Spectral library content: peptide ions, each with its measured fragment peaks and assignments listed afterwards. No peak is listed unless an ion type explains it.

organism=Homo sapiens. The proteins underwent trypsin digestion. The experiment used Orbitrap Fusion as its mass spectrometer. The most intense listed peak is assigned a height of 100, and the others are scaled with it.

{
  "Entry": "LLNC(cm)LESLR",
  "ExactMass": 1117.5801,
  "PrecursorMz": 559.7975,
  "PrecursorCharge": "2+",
  "peaks": {"175.119": [15, "y1"], "199.180": [48, "a2"], "201.123": [6, "internal SL"], "227.177": [13, "b2"], "228.134": [8, "internal LN"], "341.222": [8, "b3"], "375.237": [15, "y3"], "503.259": [6, "y8++"], "504.279": [15, "y4"], "617.364": [24, "y5"], "778.378": [26, "y6"], "875.393": [16, "y7-NH3"], "892.423": [100, "y7"], "1005.504": [13, "y8"]}
}
Probability correct: 0.99